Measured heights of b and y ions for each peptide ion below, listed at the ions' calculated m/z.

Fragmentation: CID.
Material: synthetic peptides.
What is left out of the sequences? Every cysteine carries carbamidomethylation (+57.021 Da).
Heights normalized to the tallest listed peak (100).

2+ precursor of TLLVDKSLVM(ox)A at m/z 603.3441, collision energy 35
215.139 : 35 b2
237.090 : 40 y2
328.223 : 44 b3
336.159 : 26 y3
427.292 : 27 b4
449.243 : 13 y4
485.303 : 5 b9 2+
496.278 : 36 y9 2+
536.275 : 17 y5
542.318 : 12 b5
552.820 : 3 y10 2+
558.820 : 75 b10 2+
664.370 : 14 y6
670.413 : 9 b6
757.445 : 7 b7
779.397 : 90 y7
870.529 : 36 b8
878.465 : 84 y8
969.598 : 100 b9
991.549 : 93 y9

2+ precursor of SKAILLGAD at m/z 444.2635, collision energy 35
134.045 : 11 y1
205.082 : 6 y2
216.134 : 9 b2
262.103 : 36 y3
287.171 : 4 b3
342.226 : 3 b7 2+
375.187 : 49 y4
377.745 : 34 b8 2+
400.255 : 89 b4
488.271 : 100 y5
513.340 : 50 b5
601.356 : 7 y6
626.424 : 75 b6
672.393 : 17 y7
683.445 : 7 b7
754.482 : 29 b8

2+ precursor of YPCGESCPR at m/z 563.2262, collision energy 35
261.123 : 8 b2
272.172 : 6 y2
421.154 : 12 b3
432.202 : 6 y3
433.168 : 23 y7 2+
478.175 : 3 b4
481.695 : 100 y8 2+
519.234 : 16 y4
607.218 : 4 b5
648.277 : 5 y5
705.298 : 29 y6
854.281 : 1 b7
865.329 : 38 y7
962.382 : 3 y8

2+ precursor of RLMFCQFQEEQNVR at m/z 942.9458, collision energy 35
270.192 : 2 b2
274.187 : 3 y2
388.230 : 9 y3
401.233 : 9 b3
451.720 : 1 y7 2+
492.233 : 2 b7 2+
516.289 : 66 y4
525.254 : 2 y8 2+
548.301 : 22 b4
556.262 : 3 b8 2+
589.283 : 2 y9 2+
620.784 : 3 b9 2+
645.331 : 75 y5
669.299 : 4 y10 2+
685.305 : 5 b10 2+
708.332 : 19 b5
742.833 : 5 y11 2+
749.334 : 10 b11 2+
774.374 : 23 y6
806.356 : 8 b12 2+
808.353 : 17 y12 2+
836.391 : 44 b6
855.890 : 15 b13 2+
864.895 : 6 y13 2+
902.433 : 24 y7
983.459 : 35 b7
1049.501 : 20 y8
1111.518 : 47 b8
1177.560 : 16 y9
1240.560 : 100 b9
1337.590 : 13 y10
1369.603 : 85 b10
1484.659 : 15 y11
1497.661 : 18 b11
1611.704 : 13 b12
1615.699 : 19 y12
1710.773 : 37 b13
1728.783 : 29 y13

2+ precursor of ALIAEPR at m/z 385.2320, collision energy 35
175.119 : 2 y1
185.128 : 42 b2
272.172 : 9 y2
293.171 : 49 y5 2+
298.213 : 29 b3
349.713 : 2 y6 2+
369.250 : 11 b4
401.214 : 14 y3
472.251 : 61 y4
498.292 : 6 b5
585.336 : 100 y5

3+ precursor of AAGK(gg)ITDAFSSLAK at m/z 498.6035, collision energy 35
143.081 : 2 b2
200.103 : 1 b3
218.150 : 3 y2
253.153 : 1 y5 2+
278.166 : 1 b5 2+
326.687 : 17 y6 2+
328.690 : 9 b6 2+
331.234 : 3 y3
362.205 : 8 y7 2+
386.203 : 15 b7 2+
418.266 : 13 y4
419.719 : 8 y8 2+
421.722 : 26 b8 2+
442.241 : 9 b4
470.243 : 17 y9 2+
505.298 : 44 y5
526.785 : 9 y10 2+
538.772 : 5 b10 2+
555.325 : 17 b5
582.288 : 2 b11 2+
638.830 : 4 b12 2+
647.854 : 3 y11 2+
652.366 : 55 y6
656.373 : 11 b6
674.349 : 5 b13 2+
676.364 : 100 y12 2+
711.883 : 8 y13 2+
723.404 : 15 y7
771.400 : 8 b7
838.430 : 13 y8
842.437 : 8 b8
939.478 : 3 y9

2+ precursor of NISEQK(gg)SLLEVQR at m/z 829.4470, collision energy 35
303.178 : 14 y2
315.166 : 2 b3
379.232 : 3 y6 2+
402.246 : 32 y3
407.706 : 1 b6 2+
444.209 : 2 b4
531.289 : 68 y4
543.817 : 2 y8 2+
564.306 : 1 b9 2+
572.267 : 8 b5
607.846 : 10 y9 2+
644.373 : 40 y5
672.367 : 26 y10 2+
678.362 : 1 b11 2+
715.884 : 100 y11 2+
742.391 : 1 b12 2+
757.457 : 22 y6
772.426 : 55 y12 2+
814.405 : 21 b6
844.489 : 60 y7
901.437 : 7 b7
1014.521 : 15 b8
1086.627 : 27 y8
1127.605 : 29 b9
1214.685 : 18 y9
1256.648 : 18 b10
1343.728 : 5 y10
1355.717 : 14 b11
1430.760 : 15 y11
1483.775 : 12 b12

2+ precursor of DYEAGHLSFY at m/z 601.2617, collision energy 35
182.081 : 25 y1
279.098 : 27 b2
329.150 : 55 y2
408.140 : 19 b3
416.182 : 6 y3
437.190 : 2 b8 2+
462.217 : 6 y8 2+
479.177 : 14 b4
510.725 : 32 b9 2+
529.266 : 7 y4
536.199 : 7 b5
543.748 : 5 y9 2+
666.325 : 3 y5
673.258 : 9 b6
723.346 : 26 y6
786.342 : 16 b7
794.383 : 48 y7
873.374 : 66 b8
923.426 : 48 y8
1020.442 : 100 b9

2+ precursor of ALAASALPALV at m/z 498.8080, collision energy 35
185.128 : 4 b2
231.170 : 6 y2
256.166 : 2 b3
327.203 : 9 b4
399.260 : 82 y4
414.235 : 11 b5
485.272 : 50 b6
512.344 : 30 y5
583.381 : 6 y6
598.356 : 100 b7
670.413 : 9 y7
695.409 : 6 b8
741.451 : 3 y8
766.446 : 12 b9
812.488 : 3 y9
879.530 : 44 b10

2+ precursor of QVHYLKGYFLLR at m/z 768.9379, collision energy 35
288.203 : 3 y2
365.193 : 8 b3
384.724 : 2 y6 2+
401.287 : 3 y3
528.257 : 6 b4
548.355 : 9 y4
586.845 : 5 y9 2+
625.340 : 9 b10 2+
641.341 : 17 b5
655.374 : 100 y10 2+
681.882 : 1 b11 2+
704.909 : 5 y11 2+
711.419 : 10 y5
826.457 : 2 b7
896.535 : 45 y7
989.520 : 2 b8
1009.619 : 39 y8
1136.589 : 1 b9
1172.683 : 30 y9
1309.742 : 12 y10
1362.757 : 4 b11

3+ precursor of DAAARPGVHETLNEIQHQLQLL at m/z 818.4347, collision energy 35
553.273 : 6 b11 2+
609.815 : 6 b12 2+
666.836 : 6 b13 2+
731.358 : 26 b14 2+
751.446 : 6 y6
787.900 : 13 b15 2+
851.929 : 13 b16 2+
920.458 : 6 b17 2+
985.029 : 16 y17 2+
992.589 : 6 y8
1041.030 : 77 b19 2+
1098.598 : 3 y19 2+
1105.538 : 100 b11
1161.601 : 10 b21 2+